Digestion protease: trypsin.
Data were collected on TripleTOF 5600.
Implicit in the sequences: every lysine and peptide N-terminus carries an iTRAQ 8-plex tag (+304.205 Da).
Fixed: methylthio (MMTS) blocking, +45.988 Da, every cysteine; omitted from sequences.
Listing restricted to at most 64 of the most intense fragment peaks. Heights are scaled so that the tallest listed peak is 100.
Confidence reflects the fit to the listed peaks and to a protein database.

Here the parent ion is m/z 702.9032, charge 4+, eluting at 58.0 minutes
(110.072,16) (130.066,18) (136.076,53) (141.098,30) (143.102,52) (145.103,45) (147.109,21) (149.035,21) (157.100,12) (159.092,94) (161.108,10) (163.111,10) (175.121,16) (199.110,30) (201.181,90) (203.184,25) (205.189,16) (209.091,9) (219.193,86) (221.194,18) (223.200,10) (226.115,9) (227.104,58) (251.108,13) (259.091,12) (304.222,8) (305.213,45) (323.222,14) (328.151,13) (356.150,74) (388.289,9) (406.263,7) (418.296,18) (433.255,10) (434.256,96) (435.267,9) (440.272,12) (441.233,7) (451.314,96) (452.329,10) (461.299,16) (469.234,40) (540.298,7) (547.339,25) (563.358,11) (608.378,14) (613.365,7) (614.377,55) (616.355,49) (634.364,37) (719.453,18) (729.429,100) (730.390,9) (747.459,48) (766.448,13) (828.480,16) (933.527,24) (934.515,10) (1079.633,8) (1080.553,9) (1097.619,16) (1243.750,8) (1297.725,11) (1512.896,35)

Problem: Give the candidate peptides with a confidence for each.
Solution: EISLWFKPEELVDYK
How sure: 99%

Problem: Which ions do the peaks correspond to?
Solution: 451.314 y_1; 614.377 y_2; 828.480 y_4; 434.256 b_1; 547.339 b_2; 634.364 b_3; 747.459 b_4; 933.527 b_5; 1512.896 b_7; 934.515 b_10²⁺; 616.355 b_3-H2O; 729.429 b_4-H2O; 406.263 a_1; 719.453 a_4; 766.448 int WFK; 136.076 Imm-Y; 159.092 Imm-W; 305.213 tag ion

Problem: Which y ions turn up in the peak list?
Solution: y1, y2 and y4.